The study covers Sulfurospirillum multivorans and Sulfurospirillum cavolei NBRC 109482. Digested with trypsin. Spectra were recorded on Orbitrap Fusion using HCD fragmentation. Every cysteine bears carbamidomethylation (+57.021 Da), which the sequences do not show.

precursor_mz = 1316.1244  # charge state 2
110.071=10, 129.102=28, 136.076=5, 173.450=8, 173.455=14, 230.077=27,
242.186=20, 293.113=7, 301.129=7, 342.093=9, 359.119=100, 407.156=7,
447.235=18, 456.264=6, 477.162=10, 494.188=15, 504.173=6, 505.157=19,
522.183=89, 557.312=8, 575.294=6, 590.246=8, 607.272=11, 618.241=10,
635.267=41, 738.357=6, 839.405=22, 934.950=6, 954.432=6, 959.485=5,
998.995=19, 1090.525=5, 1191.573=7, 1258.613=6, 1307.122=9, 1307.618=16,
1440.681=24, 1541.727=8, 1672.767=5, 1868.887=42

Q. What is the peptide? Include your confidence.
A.
1. DNEYLKPVMTPEFLDTYQHYK (0.99)

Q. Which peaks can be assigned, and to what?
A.
110.071: immonium H
129.102: y1-H2O+
136.076: immonium Y
230.077: b2+
242.186: internal-LK
293.113: internal-EY
301.129: internal-HY
342.093: b3-NH3+
359.119: b3+
407.156: internal-NEY
447.235: y3+
456.264: internal-KPVM
494.188: a4+
504.173: b4-H2O+
505.157: b4-NH3+
522.183: b4+
575.294: y4+
607.272: a5+
618.241: b5-NH3+
635.267: b5+
738.357: y5+
839.405: y6+
934.950: y15++
954.432: y7+
959.485: b8+
998.995: y16++
1090.525: b9+
1191.573: b10+
1258.613: y20++
1307.122: parent-H2O++
1307.618: parent-NH3++
1440.681: y11+
1541.727: y12+
1672.767: y13+
1868.887: y15+

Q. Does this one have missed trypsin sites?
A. The peptide contains none.